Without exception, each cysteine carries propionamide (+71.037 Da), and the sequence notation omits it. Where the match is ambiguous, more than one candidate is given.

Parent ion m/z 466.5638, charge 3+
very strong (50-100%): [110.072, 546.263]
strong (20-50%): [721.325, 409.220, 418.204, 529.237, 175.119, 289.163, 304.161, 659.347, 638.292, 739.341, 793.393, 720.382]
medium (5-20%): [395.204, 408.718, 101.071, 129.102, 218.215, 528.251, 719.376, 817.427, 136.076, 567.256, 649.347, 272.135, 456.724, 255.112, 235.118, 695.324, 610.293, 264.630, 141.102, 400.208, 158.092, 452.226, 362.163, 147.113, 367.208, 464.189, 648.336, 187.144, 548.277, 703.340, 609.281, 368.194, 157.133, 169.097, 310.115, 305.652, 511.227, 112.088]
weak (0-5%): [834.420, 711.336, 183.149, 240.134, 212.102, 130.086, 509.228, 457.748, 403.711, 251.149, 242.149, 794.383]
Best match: GSLHGDATLQENR
Reliability: uncertain
Could also be: GSLHGDATIQENR, uncertain
The sequence fits with Ile and with Leu.
Fragment ions for the first candidate:
110.072 imm. H
546.263 y4
721.325 b8-H2O
418.204 y3
529.237 y4-NH3
175.119 y1
289.163 y2
659.347 y5
638.292 b7
739.341 b8
395.204 b4
101.071 imm. Q
528.251 y4-H2O
567.256 b6
272.135 y2-NH3
610.293 a7
264.630 y4-H2O²⁺
158.092 y1-NH3
452.226 b5
367.208 a4
310.115 int HGD
112.088 imm. R-NH3
834.420 b9-H2O
240.134 b3-H2O
251.149 int LH
242.149 int LQ

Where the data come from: Digestion protease: trypsin. Acquisition instrument: Q Exactive.